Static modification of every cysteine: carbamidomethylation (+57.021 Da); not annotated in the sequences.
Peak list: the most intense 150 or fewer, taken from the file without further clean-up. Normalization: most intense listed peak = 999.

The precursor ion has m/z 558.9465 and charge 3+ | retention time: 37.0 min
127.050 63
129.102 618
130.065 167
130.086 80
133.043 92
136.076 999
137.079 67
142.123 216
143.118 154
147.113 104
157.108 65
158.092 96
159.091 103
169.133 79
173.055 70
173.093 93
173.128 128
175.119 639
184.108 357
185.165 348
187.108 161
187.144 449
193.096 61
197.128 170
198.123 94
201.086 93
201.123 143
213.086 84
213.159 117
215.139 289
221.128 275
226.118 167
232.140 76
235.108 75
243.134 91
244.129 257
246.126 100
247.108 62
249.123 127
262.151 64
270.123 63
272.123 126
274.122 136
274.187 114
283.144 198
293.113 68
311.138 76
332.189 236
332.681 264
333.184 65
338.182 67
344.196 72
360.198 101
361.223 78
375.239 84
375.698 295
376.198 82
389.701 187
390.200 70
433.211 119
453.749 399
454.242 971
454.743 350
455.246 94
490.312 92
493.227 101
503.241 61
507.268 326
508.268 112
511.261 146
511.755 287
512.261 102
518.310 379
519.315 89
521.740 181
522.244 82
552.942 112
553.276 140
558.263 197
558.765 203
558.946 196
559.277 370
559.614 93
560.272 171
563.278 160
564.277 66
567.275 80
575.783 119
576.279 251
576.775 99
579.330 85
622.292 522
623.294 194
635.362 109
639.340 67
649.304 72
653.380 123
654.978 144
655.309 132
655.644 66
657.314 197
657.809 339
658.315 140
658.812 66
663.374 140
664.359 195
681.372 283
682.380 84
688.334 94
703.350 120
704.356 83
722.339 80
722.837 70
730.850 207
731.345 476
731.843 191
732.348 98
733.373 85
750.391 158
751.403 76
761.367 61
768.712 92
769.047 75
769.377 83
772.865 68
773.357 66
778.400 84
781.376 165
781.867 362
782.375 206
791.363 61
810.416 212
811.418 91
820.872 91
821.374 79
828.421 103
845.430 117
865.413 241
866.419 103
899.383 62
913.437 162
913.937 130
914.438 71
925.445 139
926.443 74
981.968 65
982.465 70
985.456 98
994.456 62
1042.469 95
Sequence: ITFYEDKN[Deamidated]FQGRR (medium) or ITFYEDKNFQ[Deamidated]GRR (very low)
Organism: Homo sapiens
Precursor neutral mass: 1673.818 Da
Peaks accounted for for the first candidate:
136.08  imm Y
175.12  y1+
187.14  a2+
453.75  y7++
559.28  parent+++ isotope
215.14  b2+
332.19  y5++
730.85  y11++
657.31  y10++
558.95  parent+++
389.70  y6++
197.13  b2-H2O+
781.38  y12++
511.26  y8++
663.37  y5+
553.28  parent-NH3+++
575.78  y9++
552.94  parent-H2O+++
158.09  y1-NH3+
559.61  parent+++ 2nd isotope
778.40  y6+
567.28  y9-NH3++
722.34  y11-NH3++
344.20  b3-H2O+
390.20  y6++ isotope
722.84  y11-NH3++ isotope
772.87  y12-NH3++
137.08  imm Y isotope
157.11  y1-H2O+
994.46  b8-H2O+
761.37  y6-NH3+

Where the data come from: This one is from Homo sapiens. Experimental condition: material: lens fiber cells; extract: urea-insoluble fraction; lens region: inner nucleus. Digest: trypsin. Instrument: Q Exactive; fragmentation: HCD.